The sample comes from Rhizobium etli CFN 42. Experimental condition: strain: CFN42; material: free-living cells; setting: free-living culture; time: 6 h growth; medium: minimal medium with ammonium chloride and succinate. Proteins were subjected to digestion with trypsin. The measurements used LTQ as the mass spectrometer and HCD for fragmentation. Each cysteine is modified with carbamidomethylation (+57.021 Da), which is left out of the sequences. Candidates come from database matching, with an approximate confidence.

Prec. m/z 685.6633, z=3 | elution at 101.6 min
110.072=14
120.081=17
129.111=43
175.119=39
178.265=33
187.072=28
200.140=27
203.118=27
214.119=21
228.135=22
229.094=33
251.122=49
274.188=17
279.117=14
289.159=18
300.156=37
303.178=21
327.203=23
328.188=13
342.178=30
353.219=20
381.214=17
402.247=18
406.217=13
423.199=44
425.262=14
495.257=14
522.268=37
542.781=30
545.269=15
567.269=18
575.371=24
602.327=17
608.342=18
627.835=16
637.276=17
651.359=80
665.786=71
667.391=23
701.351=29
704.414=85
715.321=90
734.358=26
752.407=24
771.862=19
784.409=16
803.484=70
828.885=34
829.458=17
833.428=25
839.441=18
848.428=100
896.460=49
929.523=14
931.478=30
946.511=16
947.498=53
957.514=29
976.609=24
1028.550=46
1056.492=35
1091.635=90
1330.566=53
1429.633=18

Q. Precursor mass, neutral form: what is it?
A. Neutral mass: 2053.968 Da; formula: (m/z − 1.00728) × 3.

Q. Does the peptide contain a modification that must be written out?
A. No, none.

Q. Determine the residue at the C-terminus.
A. It is arginine (R).

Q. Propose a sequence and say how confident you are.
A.
1. EGLVNIVGGCCGSTPEHIR: 0.99

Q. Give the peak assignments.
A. 175.119 [y1]; 425.262 [y3]; 651.359 [y5]; 752.407 [y6]; 839.441 [y7]; 896.460 [y8]; 1056.492 [y9]; 637.276 [y11(2+)]; 1330.566 [y12]; 665.786 [y12(2+)]; 1429.633 [y13]; 715.321 [y13(2+)]; 771.862 [y14(2+)]; 828.885 [y15(2+)]; 187.072 [b2]; 300.156 [b3]; 381.214 [b4-18]; 495.257 [b5-18]; 608.342 [b6-18]; 214.119 [int VGG]; 327.203 [int LVN]; 110.072 [H immonium]

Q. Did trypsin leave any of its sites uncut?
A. No missed cleavages.

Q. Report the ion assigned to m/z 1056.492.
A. m/z 1056.492, ion y9, the last 9 residues (CGSTPEHIR), charge 1+.

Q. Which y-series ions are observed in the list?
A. y1, y3, y5, y6, y7, y8, y9, y11, y12, y13, y14 and y15.